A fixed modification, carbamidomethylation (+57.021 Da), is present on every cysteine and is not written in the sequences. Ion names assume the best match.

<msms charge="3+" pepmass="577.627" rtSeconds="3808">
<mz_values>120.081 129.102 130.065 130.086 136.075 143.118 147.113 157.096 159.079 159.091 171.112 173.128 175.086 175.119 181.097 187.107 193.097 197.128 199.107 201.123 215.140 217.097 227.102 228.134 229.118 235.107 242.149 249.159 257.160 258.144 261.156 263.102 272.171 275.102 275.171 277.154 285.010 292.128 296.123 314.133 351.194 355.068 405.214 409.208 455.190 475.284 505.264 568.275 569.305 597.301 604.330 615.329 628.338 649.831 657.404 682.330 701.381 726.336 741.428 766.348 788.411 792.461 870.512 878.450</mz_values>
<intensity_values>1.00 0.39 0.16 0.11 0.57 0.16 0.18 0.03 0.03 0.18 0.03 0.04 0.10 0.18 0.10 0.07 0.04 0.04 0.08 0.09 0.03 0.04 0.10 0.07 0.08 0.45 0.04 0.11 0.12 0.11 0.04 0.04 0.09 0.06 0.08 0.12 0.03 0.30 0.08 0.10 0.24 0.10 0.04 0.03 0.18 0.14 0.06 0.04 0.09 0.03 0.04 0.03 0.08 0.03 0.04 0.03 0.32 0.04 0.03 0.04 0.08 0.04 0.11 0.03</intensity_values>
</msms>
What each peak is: [(120.08, "imm. F"), (129.10, "y1-18"), (130.09, "y1-17"), (136.08, "imm. Y"), (147.11, "y1"), (173.13, "int(SI-28)"), (199.11, "int(PE-28)"), (201.12, "int(SI)"), (217.10, "int(FS-18)"), (227.10, "int(PE)"), (229.12, "int(ID)"), (235.11, "int(FS)"), (242.15, "int(IQ)"), (249.16, "int(YL-28)"), (257.16, "y2-18"), (258.14, "y2-17"), (263.10, "int(DF)"), (275.10, "b2-17"), (275.17, "y2"), (277.15, "int(YL)"), (292.13, "b2"), (296.12, "int(SPE-18)"), (314.13, "int(SPE)"), (351.19, "y6^2"), (405.21, "int(QYL)"), (455.19, "b3"), (475.28, "y4"), (505.26, "int(YLID)"), (568.28, "b4"), (604.33, "y5"), (701.38, "y6"), (788.41, "y7")]
Likeliest peptide: YQYLIDFSPESIQK
Match probability: 0.99
Could also be: none
Calculated mass: 1729.8563 Da; Explained intensity: 72%; Bond coverage: 9 of 13; Protein: 2-hydroxyacid dehydrogenase (PHATRDRAFT_48946, B7G8Z0); Residues whose order the peaks leave open: Y1-Q2, I5-F7, S11-I12

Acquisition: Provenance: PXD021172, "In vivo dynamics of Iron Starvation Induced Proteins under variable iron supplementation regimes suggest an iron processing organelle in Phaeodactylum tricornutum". The sample was obtained from Phaeodactylum tricornutum. Conditions of this sample: material: cells. The peptides result from digestion with trypsin. Instrument for these spectra: Q Exactive Plus.